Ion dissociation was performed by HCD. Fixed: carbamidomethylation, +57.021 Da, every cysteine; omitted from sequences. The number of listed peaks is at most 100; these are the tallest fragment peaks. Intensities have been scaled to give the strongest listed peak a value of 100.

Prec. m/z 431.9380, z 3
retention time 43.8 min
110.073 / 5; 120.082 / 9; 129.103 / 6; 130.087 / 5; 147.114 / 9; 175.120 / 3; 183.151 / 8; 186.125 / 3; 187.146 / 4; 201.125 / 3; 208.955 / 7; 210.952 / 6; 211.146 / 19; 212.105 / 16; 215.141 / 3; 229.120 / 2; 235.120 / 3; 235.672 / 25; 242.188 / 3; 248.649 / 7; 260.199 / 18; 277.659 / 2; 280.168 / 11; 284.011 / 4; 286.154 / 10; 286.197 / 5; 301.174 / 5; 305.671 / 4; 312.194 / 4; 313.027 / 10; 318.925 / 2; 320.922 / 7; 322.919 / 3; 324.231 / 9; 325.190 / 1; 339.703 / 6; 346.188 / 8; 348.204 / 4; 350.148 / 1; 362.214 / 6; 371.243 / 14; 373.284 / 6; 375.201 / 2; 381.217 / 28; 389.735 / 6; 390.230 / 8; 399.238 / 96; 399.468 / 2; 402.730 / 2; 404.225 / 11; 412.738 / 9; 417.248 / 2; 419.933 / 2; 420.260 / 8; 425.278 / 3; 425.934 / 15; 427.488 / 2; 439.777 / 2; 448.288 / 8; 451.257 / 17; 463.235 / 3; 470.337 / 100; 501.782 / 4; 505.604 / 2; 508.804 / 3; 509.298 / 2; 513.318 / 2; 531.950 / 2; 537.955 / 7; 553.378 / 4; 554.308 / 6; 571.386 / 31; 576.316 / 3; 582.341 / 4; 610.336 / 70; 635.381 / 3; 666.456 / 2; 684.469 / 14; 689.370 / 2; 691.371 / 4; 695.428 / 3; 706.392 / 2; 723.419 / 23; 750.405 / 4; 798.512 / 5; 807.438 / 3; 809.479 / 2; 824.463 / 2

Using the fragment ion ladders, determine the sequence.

In neutral form, the 3+ precursor at m/z 431.9380 has a mass of 1292.792 Da.

For the y series, read from the C-terminus and start from water plus a proton (19.018):
y1 147.114: +128.096 = K
y2 260.199: +113.085 = L/I
y3 373.284: +113.085 = L/I
y4 470.337: +97.053 = P
y5 571.386: +101.049 = T
y6 684.469: +113.083 = L/I
y7 798.512: +114.043 = N
Last y ion to whole peptide (MH+): 495.29 = a gap, not read here

b fragments, read from the N-terminus, starting with one proton (1.007):
b2 286.154: +285.147 = a gap that may be E + R, or V + W (this step gives no order)
b3 399.238: +113.084 = L/I
b5 610.336: +211.098 = a gap that may be N + P (this step gives no order)
b6 723.419: +113.083 = L/I
b7 824.463: +101.044 = T

Across the two ladders, b 399.238 to the complement of y 798.512: 97.06 = P

Combined: (285.147 Da)LPNLTPLLK. These steps give only the mass of each gap. Mass does not tell L from I, so L stands for either.

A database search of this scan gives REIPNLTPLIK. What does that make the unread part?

- RE: calculated 285.144, observed 285.147
Whole peptide: calculated 1292.782 Da, measured 1292.792.

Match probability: 99%
Interpreted peaks:
* 470.34 = y4
* 399.24 = b3
* 610.34 = b5
* 571.39 = y5
* 235.67 = y4++
* 723.42 = b6
* 211.15 = internal-IP
* 260.20 = y2
* 212.11 = internal-PN
* 425.93 = prec-H2O+++
* 684.47 = y6
* 371.24 = a3
* 404.23 = b7-NH3++
* 286.15 = b2
* 412.74 = b7++
* 147.11 = y1
* 324.23 = internal-PLI
* 183.15 = internal-IP-CO
* 448.29 = y8++
* 248.65 = b4++
* 129.10 = y1-H2O
* 373.28 = y3
* 362.21 = b6++
* 798.51 = y7
* 286.20 = y5++
* 130.09 = y1-NH3
* 305.67 = b5++
* 187.15 = y3++
* 582.34 = a5
* 312.19 = internal-LTP
* 553.38 = y5-H2O
* 695.43 = a6
* 807.44 = b7-NH3
* 215.14 = internal-LT
* 425.28 = internal-LTPL
* 242.19 = y2-H2O
* 508.80 = b9-H2O++
* 824.46 = b7
* 666.46 = y6-H2O
* 706.39 = b6-NH3
* 439.78 = y8-NH3++
* 509.30 = b9-NH3++
* 325.19 = internal-IPN